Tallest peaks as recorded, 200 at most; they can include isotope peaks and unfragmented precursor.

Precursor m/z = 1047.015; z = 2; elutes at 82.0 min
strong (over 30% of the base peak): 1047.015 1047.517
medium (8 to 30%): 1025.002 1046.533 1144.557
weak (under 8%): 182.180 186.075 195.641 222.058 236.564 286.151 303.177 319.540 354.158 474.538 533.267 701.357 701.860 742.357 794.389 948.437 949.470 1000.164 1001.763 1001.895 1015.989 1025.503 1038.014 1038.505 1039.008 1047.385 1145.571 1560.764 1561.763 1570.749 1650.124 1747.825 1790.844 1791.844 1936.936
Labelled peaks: 303.177 [y(3) +AGR], 533.267 [y(5) +TE], 948.437 [y(9)], 1144.557 [y(11) +PV], 701.357 [y(13)^2 +TR], 794.389 [y(15)^2 +GE], 949.470 [b(9)], 1560.764 [b(15)], 1790.844 [b(17) +TE], 286.151 [y(3)-17], 1570.749 [y(15)-17], 1038.014 [precursor-18^2], 1038.505 [precursor-17^2], 1047.015 [precursor^2], 701.860 [y(13)^2+i], 1039.008 [precursor-17^2+i], 1047.517 [precursor^2+i], 1561.763 [b(15)+i], 1791.844 [b(17)+i]
ID: TAIGYGETRPVATNETEAGR [0.90]
Molecular formula: C87H141N27O33
Calculated mass: 2092.0185 Da
Explained intensity: 78%
Protein: OmpA family protein (CT1353, Q8KCR0)
Taxon: Chlorobaculum tepidum
Precursor neutral mass: 2092.015 Da
Order taken from the database: T1-Y5, G6-E7, T8-R9, P10-V11, A12-E15, T16-E17, A18-R20

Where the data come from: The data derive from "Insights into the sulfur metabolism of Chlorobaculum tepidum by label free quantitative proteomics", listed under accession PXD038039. This one is from Chlorobaculum tepidum TLS. Protease used: trypsin. Spectra were acquired by HCD fragmentation.